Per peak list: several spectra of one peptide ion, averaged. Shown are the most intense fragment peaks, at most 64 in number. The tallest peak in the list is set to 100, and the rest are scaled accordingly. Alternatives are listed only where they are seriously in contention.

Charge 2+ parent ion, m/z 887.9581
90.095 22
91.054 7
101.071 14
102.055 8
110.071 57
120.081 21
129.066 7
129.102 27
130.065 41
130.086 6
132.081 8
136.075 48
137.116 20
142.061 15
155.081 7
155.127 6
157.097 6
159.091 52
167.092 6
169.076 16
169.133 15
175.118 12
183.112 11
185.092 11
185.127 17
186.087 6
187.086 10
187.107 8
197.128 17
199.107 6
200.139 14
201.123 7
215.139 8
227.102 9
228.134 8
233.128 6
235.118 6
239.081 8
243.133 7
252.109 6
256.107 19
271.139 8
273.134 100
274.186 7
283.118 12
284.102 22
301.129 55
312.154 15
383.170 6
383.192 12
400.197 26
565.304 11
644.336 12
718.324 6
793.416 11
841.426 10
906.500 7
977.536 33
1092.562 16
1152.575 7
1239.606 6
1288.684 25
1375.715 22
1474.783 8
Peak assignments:
ion	m/z
Imm-E	102.06
y1-18	137.12
y1	155.13
Imm-W	159.09
a2	273.13
b2-18	283.12
b2-17	284.10
b2	301.13
int(PVD)	312.15
b3-17	383.17
int(PVDA)	383.19
b3	400.20
y4	565.30
y6	793.42
y7	906.50
y8	977.54
y9	1092.56
y11	1288.68
y12	1375.72
y13	1474.78
Assignment: NWVSPVDAIVER[Label:13C(6)15N(4)]DEK[Label:13C(6)15N(2)]
Confidence: 0.99
Modified residues: a heavy SILAC label on R12 and a heavy SILAC label on K15 | Calculated monoisotopic mass: 1773.9016 Da | Share of listed intensity explained: 45% | From protein: Leucine--tRNA ligase (leuS, P07813) | Residues: 584-598 | Species: Escherichia coli | Order not shown by the fragments: N1-W2, P5-V6, V10-E11, R12-E14

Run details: In terms of species, the sample is from Escherichia coli. Fragmented by HCD.